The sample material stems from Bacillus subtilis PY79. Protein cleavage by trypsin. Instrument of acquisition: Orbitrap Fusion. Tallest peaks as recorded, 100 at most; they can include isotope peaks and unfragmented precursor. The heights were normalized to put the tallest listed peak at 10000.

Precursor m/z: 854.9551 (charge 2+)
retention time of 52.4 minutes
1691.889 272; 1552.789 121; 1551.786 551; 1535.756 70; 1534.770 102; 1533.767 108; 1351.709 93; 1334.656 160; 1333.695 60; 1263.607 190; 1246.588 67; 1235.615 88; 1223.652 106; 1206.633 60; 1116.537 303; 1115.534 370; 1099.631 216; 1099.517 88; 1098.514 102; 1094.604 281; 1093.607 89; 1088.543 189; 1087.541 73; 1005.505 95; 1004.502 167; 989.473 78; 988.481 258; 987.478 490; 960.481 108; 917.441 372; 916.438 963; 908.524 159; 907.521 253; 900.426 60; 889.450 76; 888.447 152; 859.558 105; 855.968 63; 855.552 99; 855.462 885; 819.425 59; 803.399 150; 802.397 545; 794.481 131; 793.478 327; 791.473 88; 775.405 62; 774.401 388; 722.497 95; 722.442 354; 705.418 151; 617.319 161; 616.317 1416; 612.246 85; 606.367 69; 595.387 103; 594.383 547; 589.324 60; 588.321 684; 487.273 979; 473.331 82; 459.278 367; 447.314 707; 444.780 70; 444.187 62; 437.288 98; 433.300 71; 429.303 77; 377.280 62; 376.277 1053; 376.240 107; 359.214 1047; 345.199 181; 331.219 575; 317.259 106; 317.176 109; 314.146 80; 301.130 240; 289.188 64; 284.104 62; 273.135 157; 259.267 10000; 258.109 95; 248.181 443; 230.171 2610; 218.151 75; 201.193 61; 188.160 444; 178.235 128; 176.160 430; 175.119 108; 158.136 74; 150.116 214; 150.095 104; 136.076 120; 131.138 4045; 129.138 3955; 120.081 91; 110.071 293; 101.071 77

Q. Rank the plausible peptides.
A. (+229.16)-EQEWNAQFAK(+229.16)
Confidence: 99%

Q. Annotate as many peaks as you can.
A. {"376.277": "y1", "447.314": "y2", "594.383": "y3", "722.442": "y4", "793.478": "y5", "907.521": "y6", "1093.607": "y7", "359.214": "b1", "487.273": "b2", "616.317": "b3", "802.397": "b4", "916.438": "b5", "987.478": "b6", "1115.534": "b7", "429.303": "y2-H2O", "705.418": "y4-NH3", "1098.514": "b7-NH3", "331.219": "a1", "459.278": "a2", "588.321": "a3", "774.401": "a4", "888.447": "a5", "1087.541": "a7", "314.146": "int. NAQ", "444.187": "int. QEW", "101.071": "immonium Q", "120.081": "immonium F", "230.171": "tag ion", "129.138": "reporter", "131.138": "reporter", "377.280": "y1 isotope", "589.324": "a3 isotope", "595.387": "y3 isotope", "617.319": "b3 isotope", "775.405": "a4 isotope", "794.481": "y5 isotope", "803.399": "b4 isotope", "889.450": "a5 isotope", "908.524": "y6 isotope", "917.441": "b5 isotope", "988.481": "b6 isotope", "1099.517": "b7-NH3 isotope", "1116.537": "b7 isotope"}

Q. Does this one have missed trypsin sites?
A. No.

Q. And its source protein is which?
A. Transketolase (tkt, P45694), residues 308 to 317.

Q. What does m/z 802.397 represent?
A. Assignment for m/z 802.397: b4, i.e. the first 4 residues (EQEW), charge 1+.

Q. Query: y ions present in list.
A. y1, y2, y3, y4, y5, y6 and y7.